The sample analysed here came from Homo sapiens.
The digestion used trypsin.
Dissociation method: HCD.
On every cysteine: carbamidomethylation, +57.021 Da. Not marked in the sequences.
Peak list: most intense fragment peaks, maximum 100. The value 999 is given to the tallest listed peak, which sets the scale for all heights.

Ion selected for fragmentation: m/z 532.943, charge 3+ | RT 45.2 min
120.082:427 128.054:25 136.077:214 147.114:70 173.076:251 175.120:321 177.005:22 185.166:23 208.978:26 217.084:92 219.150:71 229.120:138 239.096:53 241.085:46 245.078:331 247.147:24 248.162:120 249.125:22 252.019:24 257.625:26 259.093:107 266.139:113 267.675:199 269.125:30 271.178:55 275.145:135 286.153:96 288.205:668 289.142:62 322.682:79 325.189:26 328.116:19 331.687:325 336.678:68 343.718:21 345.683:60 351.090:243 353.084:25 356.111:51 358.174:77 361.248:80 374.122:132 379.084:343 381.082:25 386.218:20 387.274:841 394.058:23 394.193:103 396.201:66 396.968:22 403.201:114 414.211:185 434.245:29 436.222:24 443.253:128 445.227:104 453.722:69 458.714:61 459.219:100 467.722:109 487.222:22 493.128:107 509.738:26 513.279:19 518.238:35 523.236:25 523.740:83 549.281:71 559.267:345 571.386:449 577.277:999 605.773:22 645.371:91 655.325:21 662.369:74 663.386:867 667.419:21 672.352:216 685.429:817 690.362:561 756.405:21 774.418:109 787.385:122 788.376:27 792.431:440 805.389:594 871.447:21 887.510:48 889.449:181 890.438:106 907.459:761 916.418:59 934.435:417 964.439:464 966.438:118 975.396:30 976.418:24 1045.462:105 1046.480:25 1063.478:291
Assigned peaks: y1+ (175.120); y2+ (288.205); y3+ (387.274); y4++ (267.675); y5+ (663.386); y6+ (792.431); y7+ (907.459); b2+ (286.153); b3+ (414.211); b4+ (577.277); b4++ (289.142); b5+ (690.362); b5++ (345.683); b6+ (805.389); b6++ (403.201); b7+ (934.435); b7++ (467.722); b8+ (1063.478); b9++ (605.773); y2-NH3+ (271.178); y5-H2O+ (645.371); y6-H2O+ (774.418); y7-H2O+ (889.449); y7-NH3+ (890.438); y7-H2O++ (445.227); b2-NH3+ (269.125); b3-H2O+ (396.201); b4-H2O+ (559.267); b5-H2O+ (672.352); b5-H2O++ (336.678); b6-H2O+ (787.385); b6-H2O++ (394.193); b7-H2O+ (916.418); b7-H2O++ (458.714); b8-H2O+ (1045.462); b8-H2O++ (523.236); a3+ (386.218); a4+ (549.281); a5+ (662.369); int(DE-CO) (217.084); int(FV-CO) (219.150); int(LD) (229.120); int(EE-H2O) (241.085); int(DE) (245.078); int(FV) (247.147); int(EE) (259.093); int(DEE-H2O) (356.111); int(DEE) (374.122); immonium F (120.082); immonium Y (136.077)
Assignment: ERQYLDEEFVLR (very high, 99%)
Elemental formula: C71H109N19O23
Theoretical neutral mass: 1595.7944 Da
Source protein: Serine/threonine-protein kinase Nek2 (NEK2, P51955)
Residues: 104-115
Species: Homo sapiens
Observed mass: 1595.807 Da